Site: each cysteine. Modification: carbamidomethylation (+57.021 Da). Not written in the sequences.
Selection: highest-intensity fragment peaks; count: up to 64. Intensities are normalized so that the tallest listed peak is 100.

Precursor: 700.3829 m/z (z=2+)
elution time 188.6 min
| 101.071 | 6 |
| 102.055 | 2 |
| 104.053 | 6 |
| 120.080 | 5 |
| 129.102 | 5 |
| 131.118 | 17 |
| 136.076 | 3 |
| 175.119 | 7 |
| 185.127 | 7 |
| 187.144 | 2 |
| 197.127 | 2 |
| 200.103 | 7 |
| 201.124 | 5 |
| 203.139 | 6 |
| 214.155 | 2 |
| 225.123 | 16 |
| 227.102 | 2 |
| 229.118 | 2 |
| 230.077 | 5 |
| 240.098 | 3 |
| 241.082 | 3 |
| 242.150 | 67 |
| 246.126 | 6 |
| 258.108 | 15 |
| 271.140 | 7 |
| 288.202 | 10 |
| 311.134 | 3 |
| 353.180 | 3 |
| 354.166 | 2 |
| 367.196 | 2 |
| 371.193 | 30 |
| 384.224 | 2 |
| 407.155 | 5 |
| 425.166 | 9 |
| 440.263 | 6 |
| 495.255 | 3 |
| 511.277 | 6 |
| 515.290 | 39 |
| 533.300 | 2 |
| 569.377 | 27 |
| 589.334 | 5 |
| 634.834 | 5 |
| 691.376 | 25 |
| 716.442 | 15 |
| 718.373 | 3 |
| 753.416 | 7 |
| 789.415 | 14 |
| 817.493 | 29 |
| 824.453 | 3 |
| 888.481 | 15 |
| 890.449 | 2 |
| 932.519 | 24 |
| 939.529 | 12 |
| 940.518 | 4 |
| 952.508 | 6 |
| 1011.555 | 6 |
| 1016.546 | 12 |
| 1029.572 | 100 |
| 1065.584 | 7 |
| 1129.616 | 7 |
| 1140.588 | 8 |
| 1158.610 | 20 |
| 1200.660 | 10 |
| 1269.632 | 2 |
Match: IQEPN[+0.9840]TFPAILR
Match confidence: very high, 99%
Alternative assignments: none in contention
PTMs: deamidation on N5 | Monoisotopic mass: 1398.7507 Da | Error: +0.4 ppm | Bonds covered: 8 of 11 | Organism: Homo sapiens | Neutral mass: 1398.751 Da
Matched peaks: 1029.57 -> y9 | 242.15 -> b2 | 515.29 -> y9^2+ | 371.19 -> b3 | 817.49 -> y7 | 569.38 -> y5 | 691.38 -> prec-18^2+ | 932.52 -> y8 | 1158.61 -> y10 | 225.12 -> b2-17 | 716.44 -> y6 | 258.11 -> internal QE | 288.20 -> y2 | 185.13 -> internal AI | 175.12 -> y1 | 1011.56 -> y9-18 | 101.07 -> immonium Q | 120.08 -> immonium F | 634.83 -> y11-18^2+ | 240.10 -> internal QE-18 | 353.18 -> b3-18 | 354.17 -> b3-17 | 214.16 -> a2 | 227.10 -> internal EP | 102.06 -> immonium E

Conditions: Species of origin: Homo sapiens. The digestion used trypsin. How were the ions fragmented? By HCD.